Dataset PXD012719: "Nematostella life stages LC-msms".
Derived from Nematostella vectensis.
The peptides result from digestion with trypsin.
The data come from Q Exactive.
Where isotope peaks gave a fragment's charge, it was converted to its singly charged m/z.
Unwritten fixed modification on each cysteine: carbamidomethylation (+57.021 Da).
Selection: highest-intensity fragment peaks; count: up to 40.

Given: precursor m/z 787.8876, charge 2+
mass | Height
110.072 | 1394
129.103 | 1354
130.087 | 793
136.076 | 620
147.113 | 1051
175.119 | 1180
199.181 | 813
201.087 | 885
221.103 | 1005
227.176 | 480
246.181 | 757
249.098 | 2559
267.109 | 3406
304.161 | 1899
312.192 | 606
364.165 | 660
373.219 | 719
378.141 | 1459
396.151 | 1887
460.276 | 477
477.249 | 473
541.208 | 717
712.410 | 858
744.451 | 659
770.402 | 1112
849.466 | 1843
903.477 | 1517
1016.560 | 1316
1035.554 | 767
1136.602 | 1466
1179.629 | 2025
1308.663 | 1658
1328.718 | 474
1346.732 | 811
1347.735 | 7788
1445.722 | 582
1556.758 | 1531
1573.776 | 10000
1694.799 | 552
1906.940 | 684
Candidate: EHEYIDNLTDVVK - almost certain, 99%
Molecular formula: C69H107N17O25; Monoisotopic mass: 1573.7624 Da; Precursor error: -1.1 ppm; Backbone bonds with an ion: 8 of 12; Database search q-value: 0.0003; Order taken from the database: D6-T9, D10-V11
Peaks accounted for:
mz,ion
110.072,immonium H
129.103,y1-H2O
130.087,y1-NH3
136.076,immonium Y
147.113,y1
246.181,y2
249.098,b2-H2O
267.109,b2
378.141,b3-H2O
396.151,b3
460.276,y4
541.208,b4-H2O
903.477,y8
1016.560,y9
1179.629,y10
1308.663,y11
1445.722,y12